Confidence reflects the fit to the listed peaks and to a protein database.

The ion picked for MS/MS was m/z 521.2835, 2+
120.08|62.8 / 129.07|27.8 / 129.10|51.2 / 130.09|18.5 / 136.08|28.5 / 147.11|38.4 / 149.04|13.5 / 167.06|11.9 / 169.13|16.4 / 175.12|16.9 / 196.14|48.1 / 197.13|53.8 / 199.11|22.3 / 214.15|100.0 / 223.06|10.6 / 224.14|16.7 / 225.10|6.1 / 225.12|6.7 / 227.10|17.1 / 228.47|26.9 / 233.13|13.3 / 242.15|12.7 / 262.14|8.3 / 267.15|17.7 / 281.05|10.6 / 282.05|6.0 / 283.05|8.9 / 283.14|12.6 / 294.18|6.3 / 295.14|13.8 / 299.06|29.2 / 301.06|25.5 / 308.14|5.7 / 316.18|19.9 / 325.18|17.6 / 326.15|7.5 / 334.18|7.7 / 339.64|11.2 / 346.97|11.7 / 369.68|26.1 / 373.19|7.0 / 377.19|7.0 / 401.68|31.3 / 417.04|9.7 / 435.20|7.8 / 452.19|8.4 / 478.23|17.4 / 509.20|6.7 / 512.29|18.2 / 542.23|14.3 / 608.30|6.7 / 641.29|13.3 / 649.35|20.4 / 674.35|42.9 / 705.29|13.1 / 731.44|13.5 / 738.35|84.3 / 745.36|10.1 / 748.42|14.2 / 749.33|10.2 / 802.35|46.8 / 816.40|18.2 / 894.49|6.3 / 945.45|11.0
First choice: FYKEVIDK
ID confidence: probable, 90%
Formula: C50H76N10O14 | Theoretical neutral mass: 1040.5542 Da | Intensity explained: 18% | Cleavages seen: 4 of 7 | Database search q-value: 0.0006 | Precursor neutral mass: 1040.552 Da | Stretches of unproven order: K3-I6
Peak identities: 147.11 is y1; 262.14 is y2; 731.44 is y6; 894.49 is y7; 129.10 is y1-H2O; 130.09 is y1-NH3; 283.14 is a2; 120.08 is immonium F; 136.08 is immonium Y

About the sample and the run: Sample from Homo sapiens. Sample conditions: strain: HEK-293T; material: nuclear extract; extract: mNeonGreen-Trap immunoprecipitation. Digest: trypsin. Note that the data were acquired on Orbitrap Exploris 480 with HCD fragmentation.